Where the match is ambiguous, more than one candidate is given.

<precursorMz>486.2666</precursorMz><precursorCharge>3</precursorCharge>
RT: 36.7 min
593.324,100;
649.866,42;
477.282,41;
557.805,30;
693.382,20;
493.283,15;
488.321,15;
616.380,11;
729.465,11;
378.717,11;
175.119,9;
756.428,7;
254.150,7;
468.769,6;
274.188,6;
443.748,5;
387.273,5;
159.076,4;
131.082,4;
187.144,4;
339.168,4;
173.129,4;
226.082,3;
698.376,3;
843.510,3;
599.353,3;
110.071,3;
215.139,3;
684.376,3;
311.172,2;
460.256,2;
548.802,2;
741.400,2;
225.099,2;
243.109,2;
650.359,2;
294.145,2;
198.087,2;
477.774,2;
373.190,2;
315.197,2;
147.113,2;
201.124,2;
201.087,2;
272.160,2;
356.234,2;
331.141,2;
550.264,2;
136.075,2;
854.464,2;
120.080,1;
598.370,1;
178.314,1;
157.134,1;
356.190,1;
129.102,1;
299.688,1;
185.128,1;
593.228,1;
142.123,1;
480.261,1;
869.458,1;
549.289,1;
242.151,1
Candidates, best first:
#1 ASIAEVQENAIRR	0.99
Mass error: -1.0 ppm; Share of listed intensity explained: 59%; Species: Rhodotorula toruloides; Specificity: one end was not made by the enzyme
Annotation: y1 175.119 | y5(2+) 315.197 | y7(2+) 443.748 | y8(2+) 493.283 | y9(2+) 557.805 | y10(2+) 593.324 | y11(2+) 649.866 | y12(2+) 693.382 | b2 159.076 | b3 272.160 | y6-17 741.400 | y7-17 869.458 | y9-18(2+) 548.802 | y9-17(2+) 549.289 | y12-18(2+) 684.376 | b3-18 254.150 | a2 131.082 | precursor-18(3+) 480.261 | IA-28 internal 157.134 | SI-28 internal 173.129 | IA internal 185.128 | AE internal 201.087 | SI internal 201.124

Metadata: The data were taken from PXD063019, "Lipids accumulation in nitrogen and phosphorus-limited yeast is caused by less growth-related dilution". The study covers Yarrowia lipolytica and Rhodotorula toruloides. Sample details: strain: IFO0880; material: cells; method: label-free data-dependent acquisition, Orbitrap Fusion Lumos. Cleavage enzyme: trypsin. The fragments were produced by HCD.